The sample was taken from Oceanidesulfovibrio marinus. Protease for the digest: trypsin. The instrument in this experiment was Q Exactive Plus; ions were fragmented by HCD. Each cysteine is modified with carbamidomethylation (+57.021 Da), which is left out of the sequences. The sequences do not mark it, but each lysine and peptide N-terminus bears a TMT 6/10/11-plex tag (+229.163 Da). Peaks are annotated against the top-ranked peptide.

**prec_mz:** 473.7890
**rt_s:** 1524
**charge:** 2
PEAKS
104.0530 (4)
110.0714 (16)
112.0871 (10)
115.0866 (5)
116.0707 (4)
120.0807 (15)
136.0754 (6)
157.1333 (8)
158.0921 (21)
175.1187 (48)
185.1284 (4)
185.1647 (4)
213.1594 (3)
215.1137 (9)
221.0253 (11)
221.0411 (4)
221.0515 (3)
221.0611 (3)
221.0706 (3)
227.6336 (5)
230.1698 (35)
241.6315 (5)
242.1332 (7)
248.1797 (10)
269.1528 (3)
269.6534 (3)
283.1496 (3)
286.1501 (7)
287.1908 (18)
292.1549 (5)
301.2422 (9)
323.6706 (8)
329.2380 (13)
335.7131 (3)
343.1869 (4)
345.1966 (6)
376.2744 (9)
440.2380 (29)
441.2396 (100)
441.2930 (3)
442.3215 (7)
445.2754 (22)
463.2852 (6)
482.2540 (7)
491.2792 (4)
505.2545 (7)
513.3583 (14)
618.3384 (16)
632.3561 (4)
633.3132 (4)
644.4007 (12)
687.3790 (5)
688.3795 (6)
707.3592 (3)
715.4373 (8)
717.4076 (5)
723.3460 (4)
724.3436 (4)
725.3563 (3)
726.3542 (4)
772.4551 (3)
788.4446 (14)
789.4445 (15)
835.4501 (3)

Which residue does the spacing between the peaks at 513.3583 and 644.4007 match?
The gap comes to 131.0424. The residue that fits is methionine (M), residue mass 131.0405.

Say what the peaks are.
175.12: y1, 230.17: whole tag, 158.09: y1-NH3, 618.34: y6, 513.36: b3, 329.24: b1, 644.40: b4, 112.09: Imm-R-NH3, 215.11: y2-NH3, 301.24: a1, 715.44: b5, 286.15: y3-NH3, 505.25: y5, 442.32: b2, 104.05: Imm-M, 772.46: b6

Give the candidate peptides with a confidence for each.
VIAMAGR
Assignment confidence: 99%

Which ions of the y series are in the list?
y1, y5 and y6.

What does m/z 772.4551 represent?
m/z 772.4551 is b6: the first 6 residues (VIAMAG), charge 1+.